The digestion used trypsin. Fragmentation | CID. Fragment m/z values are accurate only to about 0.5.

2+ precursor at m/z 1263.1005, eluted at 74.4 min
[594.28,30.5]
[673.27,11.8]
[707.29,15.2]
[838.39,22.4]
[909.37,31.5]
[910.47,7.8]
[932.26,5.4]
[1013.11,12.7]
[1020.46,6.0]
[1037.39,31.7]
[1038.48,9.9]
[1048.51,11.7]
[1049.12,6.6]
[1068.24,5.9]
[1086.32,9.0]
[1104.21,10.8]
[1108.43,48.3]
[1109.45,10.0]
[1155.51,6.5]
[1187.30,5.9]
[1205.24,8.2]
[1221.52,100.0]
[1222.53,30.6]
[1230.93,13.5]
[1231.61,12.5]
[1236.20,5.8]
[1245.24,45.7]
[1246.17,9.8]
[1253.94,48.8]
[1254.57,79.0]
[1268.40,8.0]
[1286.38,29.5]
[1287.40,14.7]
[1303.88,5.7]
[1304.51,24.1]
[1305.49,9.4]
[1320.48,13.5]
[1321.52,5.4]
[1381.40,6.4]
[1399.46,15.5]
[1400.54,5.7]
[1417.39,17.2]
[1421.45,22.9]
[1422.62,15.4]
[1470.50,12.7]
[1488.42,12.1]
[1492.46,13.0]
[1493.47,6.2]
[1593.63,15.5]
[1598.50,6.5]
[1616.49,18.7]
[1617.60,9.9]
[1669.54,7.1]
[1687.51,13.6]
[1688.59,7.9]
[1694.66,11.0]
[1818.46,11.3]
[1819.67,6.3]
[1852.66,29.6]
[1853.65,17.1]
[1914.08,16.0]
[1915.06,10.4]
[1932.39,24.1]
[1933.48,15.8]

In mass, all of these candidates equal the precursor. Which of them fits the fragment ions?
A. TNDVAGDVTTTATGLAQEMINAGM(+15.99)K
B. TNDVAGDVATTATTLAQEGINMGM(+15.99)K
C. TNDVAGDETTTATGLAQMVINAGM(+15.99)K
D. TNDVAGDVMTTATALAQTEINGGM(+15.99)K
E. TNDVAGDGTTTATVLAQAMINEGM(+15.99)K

TNDVAGDGTTTATVLAQAMINEGM(+15.99)K, listed as E. b and y ions that find a matching peak: 13 for A, 5 for B, 5 for C, 5 for D and 27 for E.

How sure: fairly confident, 95%
Identified fragments:
| m/z | ion |
|---|---|
| 594.28 | y5 |
| 707.29 | y6 |
| 838.39 | y7 |
| 909.37 | y8 |
| 1037.39 | y9 |
| 1108.43 | y10 |
| 1221.52 | y11 |
| 1320.48 | y12 |
| 1421.45 | y13 |
| 1492.46 | y14 |
| 1593.63 | y15 |
| 1694.66 | y16 |
| 1852.66 | y18 |
| 1013.11 | y20++ |
| 1048.51 | y21++ |
| 1155.51 | y23++ |
| 673.27 | b7 |
| 932.26 | b10 |
| 1104.21 | b12 |
| 1205.24 | b13 |
| 1304.51 | b14 |
| 1417.39 | b15 |
| 1488.42 | b16 |
| 1616.49 | b17 |
| 1687.51 | b18 |
| 1020.46 | y9-NH3 |
| 1086.32 | b12-H2O |
| 1187.30 | b13-H2O |
| 1286.38 | b14-H2O |
| 1399.46 | b15-H2O |
| 1470.50 | b16-H2O |
| 1598.50 | b17-H2O |
| 1669.54 | b18-H2O |
| 1253.94 | parent-H2O++ |
| 910.47 | y8 isotope |
| 1038.48 | y9 isotope |
| 1109.45 | y10 isotope |
| 1222.53 | y11 isotope |
| 1287.40 | b14-H2O isotope |
| 1305.49 | b14 isotope |
| 1321.52 | y12 isotope |
| 1422.62 | y13 isotope |
| 1493.47 | y14 isotope |
| 1617.60 | b17 isotope |
| 1688.59 | b18 isotope |
| 1853.65 | y18 isotope |